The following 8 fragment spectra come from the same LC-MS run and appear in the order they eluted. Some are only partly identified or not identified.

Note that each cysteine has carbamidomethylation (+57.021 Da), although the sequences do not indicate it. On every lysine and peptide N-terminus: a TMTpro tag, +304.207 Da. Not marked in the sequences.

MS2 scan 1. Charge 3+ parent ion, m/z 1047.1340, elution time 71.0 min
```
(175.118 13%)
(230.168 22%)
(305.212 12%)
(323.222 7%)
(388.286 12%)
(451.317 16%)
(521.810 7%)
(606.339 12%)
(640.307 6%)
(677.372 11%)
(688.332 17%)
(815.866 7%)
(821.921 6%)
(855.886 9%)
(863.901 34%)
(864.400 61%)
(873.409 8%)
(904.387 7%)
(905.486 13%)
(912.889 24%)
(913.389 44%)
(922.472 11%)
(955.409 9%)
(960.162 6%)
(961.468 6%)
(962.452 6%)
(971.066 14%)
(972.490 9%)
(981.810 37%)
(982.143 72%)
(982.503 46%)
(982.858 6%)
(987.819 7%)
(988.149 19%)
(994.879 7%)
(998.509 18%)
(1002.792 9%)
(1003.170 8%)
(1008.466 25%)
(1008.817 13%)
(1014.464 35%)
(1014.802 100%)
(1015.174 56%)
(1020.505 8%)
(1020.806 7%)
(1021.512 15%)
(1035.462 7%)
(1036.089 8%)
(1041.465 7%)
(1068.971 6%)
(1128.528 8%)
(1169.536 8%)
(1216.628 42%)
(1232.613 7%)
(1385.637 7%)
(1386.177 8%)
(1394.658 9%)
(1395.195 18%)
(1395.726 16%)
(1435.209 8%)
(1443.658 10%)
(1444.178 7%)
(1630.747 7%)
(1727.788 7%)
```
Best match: SVDALDDLT(ph)PPSTAESGSRS(ph)PTSNGGR via the M+1 peak (prob. 0.40); else SVDALDDLT(ph)PPSTAESGS(ph)RSPTSNGGR via the M+1 peak (prob. 0.15); else SVDALDDLT(ph)PPS(ph)TAESGSRSPTSNGGR via the M+1 peak (prob. 0.15); else SVDALDDLT(ph)PPSTAES(ph)GSRSPTSNGGR via the M+1 peak (prob. 0.15); else another sequence or form (prob. 0.15)
These differ only in where the modification sits.
From protein: Lipolysis-stimulated lipoprotein receptor (LSR, Q86X29)
Organism: Homo sapiens
Measured neutral mass: 3138.380 Da (M+1 peak)
Ion assignments (best match): 175.118 is y1+; 305.212 is cleaved tag; 606.339 is b3+; 677.372 is b4+; 688.332 is y7+; 863.901 is y18-H3PO4++; 864.400 is y18-H3PO4++ M+1; 904.387 is y18-NH3++; 905.486 is b6+; 912.889 is y18++; 913.389 is y18++ M+1; 994.879 is y19-NH3++; 1020.505 is b7+; 1021.512 is b7+ M+1; 1216.628 is b9-H3PO4+

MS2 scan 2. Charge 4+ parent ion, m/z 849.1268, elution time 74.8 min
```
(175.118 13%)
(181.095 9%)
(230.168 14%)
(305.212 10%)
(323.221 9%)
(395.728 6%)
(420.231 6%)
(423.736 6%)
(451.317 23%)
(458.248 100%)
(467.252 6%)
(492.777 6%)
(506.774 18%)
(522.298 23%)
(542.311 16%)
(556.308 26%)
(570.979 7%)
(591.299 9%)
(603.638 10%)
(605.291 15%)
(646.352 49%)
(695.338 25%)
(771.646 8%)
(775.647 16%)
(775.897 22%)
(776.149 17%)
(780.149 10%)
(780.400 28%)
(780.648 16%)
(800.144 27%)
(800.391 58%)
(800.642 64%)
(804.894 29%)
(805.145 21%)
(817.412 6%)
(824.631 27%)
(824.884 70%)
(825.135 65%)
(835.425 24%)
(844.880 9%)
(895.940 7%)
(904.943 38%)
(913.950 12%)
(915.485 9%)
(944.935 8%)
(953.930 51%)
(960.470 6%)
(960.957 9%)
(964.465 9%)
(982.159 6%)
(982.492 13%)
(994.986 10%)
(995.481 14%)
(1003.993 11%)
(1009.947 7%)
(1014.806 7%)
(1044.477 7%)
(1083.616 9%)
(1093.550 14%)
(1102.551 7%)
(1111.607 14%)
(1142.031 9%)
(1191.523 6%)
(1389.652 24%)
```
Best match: RGEAAGS(ph)PVPT(ph)PPRS(ph)PAQEEPTDFLSR (prob. 0.90)
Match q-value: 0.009
From protein: Bcl-2-like protein 12 (BCL2L12, Q9HB09)
Organism: Homo sapiens
Measured neutral mass: 3392.478 Da
Ion assignments: 175.118 is y1+; 305.212 is cleaved tag; 423.736 is b6++; 458.248 is b7-H3PO4++; 506.774 is b8-H3PO4++; 522.298 is y4+; 556.308 is b9-H3PO4++; 605.291 is b9++; 817.412 is y7-H2O+; 824.631 is p-H3PO4++++; 824.884 is p-H3PO4++++ M+1; 825.135 is p-H3PO4++++ M+2; 835.425 is y7+; 844.880 is p-NH3++++; 904.943 is y16-H3PO4++; 915.485 is b7-H3PO4+; 953.930 is y16++; 964.465 is y8+; 1111.607 is b9-H3PO4+; 1142.031 is y20-H3PO4++; 1389.652 is y12+

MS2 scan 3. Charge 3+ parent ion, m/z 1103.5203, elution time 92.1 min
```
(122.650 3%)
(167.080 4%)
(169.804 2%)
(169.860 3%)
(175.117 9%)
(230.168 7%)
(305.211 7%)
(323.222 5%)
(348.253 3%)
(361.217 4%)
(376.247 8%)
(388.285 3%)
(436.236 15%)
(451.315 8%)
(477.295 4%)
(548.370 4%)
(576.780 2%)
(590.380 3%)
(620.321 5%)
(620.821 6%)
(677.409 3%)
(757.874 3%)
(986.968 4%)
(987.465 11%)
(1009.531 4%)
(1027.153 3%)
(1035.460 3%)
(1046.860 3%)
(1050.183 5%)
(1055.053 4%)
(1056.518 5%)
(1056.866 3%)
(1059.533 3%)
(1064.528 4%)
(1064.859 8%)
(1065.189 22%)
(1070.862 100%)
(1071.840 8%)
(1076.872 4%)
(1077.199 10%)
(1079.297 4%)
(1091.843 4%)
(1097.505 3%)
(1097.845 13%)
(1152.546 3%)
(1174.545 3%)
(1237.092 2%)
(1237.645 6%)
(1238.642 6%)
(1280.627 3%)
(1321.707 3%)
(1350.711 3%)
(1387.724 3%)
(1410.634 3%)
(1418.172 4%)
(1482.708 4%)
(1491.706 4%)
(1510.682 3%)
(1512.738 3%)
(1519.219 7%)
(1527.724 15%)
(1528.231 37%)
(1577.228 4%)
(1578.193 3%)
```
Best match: ATLSSTSGLDLMSESGEGEIS(ph)PQREVSR via the M+1 peak (prob. 0.90)
From protein: LIM domain only protein 7 (LMO7, Q8WWI1)
Organism: Homo sapiens
Measured neutral mass: 3307.539 Da (M+1 peak)
Ion assignments: 175.117 is y1+; 305.211 is cleaved tag; 348.253 is a1+; 361.217 is y3+; 376.247 is b1+; 436.236 is y7++; 477.295 is b2+; 590.380 is b3+; 620.321 is y11-H3PO4++; 620.821 is y11-H3PO4++ M+1; 677.409 is b4+; 986.968 is y18-H3PO4++; 987.465 is y18-H3PO4++ M+1; 1009.531 is b8+; 1097.505 is p-NH3+++; 1097.845 is p-NH3+++ M+1; 1237.645 is b10+; 1238.642 is b10+ M+1; 1512.738 is y14-H3PO4+

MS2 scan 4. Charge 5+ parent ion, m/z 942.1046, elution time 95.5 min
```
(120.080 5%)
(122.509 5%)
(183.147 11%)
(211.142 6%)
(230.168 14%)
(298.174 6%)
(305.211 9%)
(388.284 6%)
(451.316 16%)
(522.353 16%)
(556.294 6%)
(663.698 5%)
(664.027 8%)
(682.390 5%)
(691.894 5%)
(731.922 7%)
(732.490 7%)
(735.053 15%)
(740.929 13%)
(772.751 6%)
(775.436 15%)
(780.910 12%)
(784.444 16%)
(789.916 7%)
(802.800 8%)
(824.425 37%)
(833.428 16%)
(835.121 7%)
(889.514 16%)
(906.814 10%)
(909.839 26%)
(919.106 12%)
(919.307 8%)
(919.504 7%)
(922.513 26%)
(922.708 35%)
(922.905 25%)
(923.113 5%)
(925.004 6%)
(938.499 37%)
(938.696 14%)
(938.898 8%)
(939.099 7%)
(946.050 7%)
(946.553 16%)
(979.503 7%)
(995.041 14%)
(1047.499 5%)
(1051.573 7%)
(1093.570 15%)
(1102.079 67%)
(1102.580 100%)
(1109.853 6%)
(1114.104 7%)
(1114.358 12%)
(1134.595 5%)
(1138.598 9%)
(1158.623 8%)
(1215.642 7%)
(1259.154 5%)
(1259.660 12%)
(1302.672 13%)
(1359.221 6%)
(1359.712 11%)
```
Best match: KLSNSS(ph)SSVSPLILSSNLPVNNKTEHNNNDAK via the M+1 peak (prob. 0.20); else KLSNSSS(ph)SVSPLILSSNLPVNNKTEHNNNDAK via the M+1 peak (prob. 0.20); else KLSNS(ph)SSSVSPLILSSNLPVNNKTEHNNNDAK via the M+1 peak (prob. 0.20); else KLSNSSSS(ph)VSPLILSSNLPVNNKTEHNNNDAK via the M+1 peak (prob. 0.15); else another sequence or form (prob. 0.25)
These differ only in where the modification sits.
Measured neutral mass: 4705.487 Da (M+1 peak)
Ion assignments (best match): 183.147 is int PL-CO; 211.142 is int PL; 298.174 is int SPL; 305.211 is cleaved tag; 451.316 is y1+; 522.353 is y2+; 735.053 is y14+++; 740.929 is b9-H3PO4++; 772.751 is y15+++; 780.910 is b9-H2O++; 784.444 is b10-H3PO4++; 789.916 is b9++; 824.425 is b10-H2O++; 833.428 is b10++; 889.514 is b12-H3PO4++; 938.499 is b12++; 946.050 is b13-H3PO4++; 946.553 is b13-H3PO4++ M+1; 979.503 is y6+; 995.041 is b13++; 1051.573 is b14++; 1093.570 is y14-NH3++; 1102.079 is y14++; 1102.580 is y14++ M+1; 1158.623 is y15++; 1215.642 is y16++; 1259.154 is y17++; 1259.660 is y17++ M+1; 1302.672 is y18++; 1359.221 is y19++; 1359.712 is y19++ M+1

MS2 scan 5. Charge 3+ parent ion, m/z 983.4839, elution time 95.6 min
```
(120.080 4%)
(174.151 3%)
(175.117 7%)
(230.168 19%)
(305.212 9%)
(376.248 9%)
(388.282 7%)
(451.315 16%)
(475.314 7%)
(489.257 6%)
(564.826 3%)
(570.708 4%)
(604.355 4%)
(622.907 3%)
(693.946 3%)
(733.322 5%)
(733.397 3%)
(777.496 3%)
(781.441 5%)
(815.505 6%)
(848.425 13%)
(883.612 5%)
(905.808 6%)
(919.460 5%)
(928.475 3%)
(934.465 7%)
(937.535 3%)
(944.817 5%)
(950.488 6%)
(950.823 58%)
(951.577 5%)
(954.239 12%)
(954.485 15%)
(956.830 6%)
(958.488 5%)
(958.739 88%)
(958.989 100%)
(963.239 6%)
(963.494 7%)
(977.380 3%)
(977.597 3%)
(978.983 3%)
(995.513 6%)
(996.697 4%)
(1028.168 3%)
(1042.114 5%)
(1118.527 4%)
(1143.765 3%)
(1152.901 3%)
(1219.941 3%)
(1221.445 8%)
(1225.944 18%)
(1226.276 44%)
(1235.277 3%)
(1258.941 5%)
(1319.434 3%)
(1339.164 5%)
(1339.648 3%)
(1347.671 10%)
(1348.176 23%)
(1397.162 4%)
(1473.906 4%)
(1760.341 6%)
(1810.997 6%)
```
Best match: S(ph)DEDEDEDGVSAATFLKK (prob. 0.99)
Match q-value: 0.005
Measured neutral mass: 2947.430 Da
Ion assignments: 120.080 is imm F; 305.212 is cleaved tag; 451.315 is y1+; 489.257 is b2-H3PO4+; 622.907 is y5++; 693.946 is y7++; 733.322 is b4-H3PO4+; 815.505 is y10++; 883.612 is y2+; 937.535 is y12++; 950.823 is p-H3PO4+++; 996.697 is y3+; 1143.765 is y4+; 1319.434 is b8+; 1473.906 is y8+

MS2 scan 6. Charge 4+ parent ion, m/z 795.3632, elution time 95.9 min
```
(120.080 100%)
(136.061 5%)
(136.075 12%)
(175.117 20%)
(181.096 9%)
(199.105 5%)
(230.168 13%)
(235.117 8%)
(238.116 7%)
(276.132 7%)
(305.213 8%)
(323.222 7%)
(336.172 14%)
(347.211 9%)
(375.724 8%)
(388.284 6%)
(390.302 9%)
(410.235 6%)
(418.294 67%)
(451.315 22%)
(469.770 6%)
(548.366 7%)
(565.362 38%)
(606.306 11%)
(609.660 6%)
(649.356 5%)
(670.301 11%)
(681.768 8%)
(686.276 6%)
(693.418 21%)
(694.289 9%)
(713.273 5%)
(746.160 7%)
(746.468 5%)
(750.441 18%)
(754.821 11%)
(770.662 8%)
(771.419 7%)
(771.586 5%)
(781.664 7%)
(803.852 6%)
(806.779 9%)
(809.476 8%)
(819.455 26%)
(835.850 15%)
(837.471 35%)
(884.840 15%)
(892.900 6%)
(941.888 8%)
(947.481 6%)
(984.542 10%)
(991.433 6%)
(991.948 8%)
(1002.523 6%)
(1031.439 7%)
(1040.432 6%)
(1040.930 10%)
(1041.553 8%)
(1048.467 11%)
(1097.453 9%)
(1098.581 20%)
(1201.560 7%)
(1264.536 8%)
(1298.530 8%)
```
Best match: IFQGSFGGPTLYENPHYQS(ph)PNM(ox)HR via the M+1 peak (prob. 0.98)
Measured neutral mass: 3177.424 Da (M+1 peak)
Ion assignments: 120.080 is imm F; 136.075 is imm Y; 175.117 is y1+; 181.096 is int PT-H2O; 199.105 is int PT; 235.117 is int PH; 276.132 is int FQ; 305.213 is cleaved tag; 390.302 is a1+; 418.294 is b1+; 565.362 is b2+; 606.306 is y5-CH4SO+; 670.301 is y5+; 681.768 is y10++; 693.418 is b3+; 750.441 is b4+; 809.476 is a5+; 819.455 is b5-H2O+; 835.850 is y13-H3PO4++; 837.471 is b5+; 884.840 is y13++; 984.542 is b6+; 1040.432 is y16++; 1040.930 is y16++ M+1; 1041.553 is b7+; 1048.467 is y18-H3PO4++; 1097.453 is y18++; 1098.581 is b8+; 1298.530 is y22-NH3++

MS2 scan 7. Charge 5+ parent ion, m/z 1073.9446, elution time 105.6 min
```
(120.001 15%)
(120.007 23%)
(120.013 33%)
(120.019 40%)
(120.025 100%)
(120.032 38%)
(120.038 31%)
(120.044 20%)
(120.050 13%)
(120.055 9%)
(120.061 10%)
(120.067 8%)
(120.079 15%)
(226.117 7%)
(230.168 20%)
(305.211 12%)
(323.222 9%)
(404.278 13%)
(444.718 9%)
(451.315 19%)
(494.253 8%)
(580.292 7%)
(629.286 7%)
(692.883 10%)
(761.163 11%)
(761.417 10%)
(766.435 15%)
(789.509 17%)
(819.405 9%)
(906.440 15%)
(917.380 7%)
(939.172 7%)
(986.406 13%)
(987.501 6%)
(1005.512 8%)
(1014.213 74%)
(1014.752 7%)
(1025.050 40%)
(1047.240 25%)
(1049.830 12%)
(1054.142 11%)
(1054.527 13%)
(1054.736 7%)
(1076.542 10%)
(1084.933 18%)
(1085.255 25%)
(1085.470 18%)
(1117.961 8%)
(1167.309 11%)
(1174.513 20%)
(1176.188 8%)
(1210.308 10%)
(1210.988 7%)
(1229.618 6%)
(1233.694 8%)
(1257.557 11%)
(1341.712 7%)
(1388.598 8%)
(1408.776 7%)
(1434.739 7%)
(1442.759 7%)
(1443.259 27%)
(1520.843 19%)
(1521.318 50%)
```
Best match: VSGS(ph)SDSVATMNSEEFVLVPQYADDNSTKHEEKPQLK via the M+2 peak (prob. 0.35); else VSGSS(ph)DSVATMNSEEFVLVPQYADDNSTKHEEKPQLK via the M+2 peak (prob. 0.25); else VS(ph)GSSDSVATMNSEEFVLVPQYADDNSTKHEEKPQLK via the M+2 peak (prob. 0.25); else another sequence or form (prob. 0.15)
These differ only in where the modification sits.
Measured neutral mass: 5364.687 Da (M+2 peak)
Ion assignments (best match): 120.079 is imm F; 305.211 is cleaved tag; 404.278 is b1+; 451.315 is y1+; 789.509 is y4+; 819.405 is b6-H3PO4+; 906.440 is b7-H3PO4+; 917.380 is b6+; 939.172 is y16+++; 986.406 is b7-H2O+; 1005.512 is b8-H3PO4+; 1014.213 is y18+++; 1047.240 is y19+++; 1076.542 is b9-H3PO4+; 1084.933 is y20+++; 1085.470 is b8-H2O+; 1117.961 is y21+++; 1174.513 is b9+; 1176.188 is y12++; 1233.694 is y13++; 1257.557 is b10-H2O+; 1388.598 is b11-H2O+; 1520.843 is y18++

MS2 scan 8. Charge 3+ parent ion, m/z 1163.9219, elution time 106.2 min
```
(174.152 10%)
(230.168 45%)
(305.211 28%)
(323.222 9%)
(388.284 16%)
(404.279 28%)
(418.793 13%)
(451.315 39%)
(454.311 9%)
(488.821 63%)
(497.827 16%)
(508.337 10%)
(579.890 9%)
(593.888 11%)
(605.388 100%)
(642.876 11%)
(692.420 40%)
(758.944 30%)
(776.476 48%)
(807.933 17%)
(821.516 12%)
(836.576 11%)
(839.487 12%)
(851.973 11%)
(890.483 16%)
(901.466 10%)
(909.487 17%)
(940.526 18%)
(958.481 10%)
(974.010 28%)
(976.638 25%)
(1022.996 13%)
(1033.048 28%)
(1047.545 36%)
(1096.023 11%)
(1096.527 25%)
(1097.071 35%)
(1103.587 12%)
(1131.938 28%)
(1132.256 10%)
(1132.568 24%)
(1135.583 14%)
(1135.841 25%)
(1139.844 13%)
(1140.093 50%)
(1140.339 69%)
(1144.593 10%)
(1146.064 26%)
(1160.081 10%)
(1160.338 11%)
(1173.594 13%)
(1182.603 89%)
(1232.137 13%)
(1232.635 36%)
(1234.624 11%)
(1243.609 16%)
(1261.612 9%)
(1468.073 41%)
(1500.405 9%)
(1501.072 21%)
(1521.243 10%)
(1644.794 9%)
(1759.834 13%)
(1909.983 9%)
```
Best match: VKAM(ox)EVDERPTEQY(ph)SDIGGLDK via the M+1 peak (prob. 0.25); else VKAM(ox)EVDERPTEQYS(ph)DIGGLDK via the M+1 peak (prob. 0.10); else another sequence or form (prob. 0.65)
These differ only in where the modification sits.
Measured neutral mass: 3488.744 Da (M+1 peak)
Ion assignments (best match): 305.211 is cleaved tag; 404.279 is b1+; 418.793 is b2++; 451.315 is y1+; 454.311 is b3++; 836.576 is b2+; 890.483 is b10++

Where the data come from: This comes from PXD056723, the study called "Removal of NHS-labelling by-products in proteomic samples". Organisms in this study: Homo sapiens and Bos taurus. Sample details: strain: Expi293; material: cell line tryptic peptides; treatment: pooled quench conditions; extract: phosphopeptide enriched (Zr IMAC); pooled channels: Tris, hydroxylamine, methylamine quench. Protease: trypsin. MS2 spectra: HCD, acquired on Orbitrap Ascend.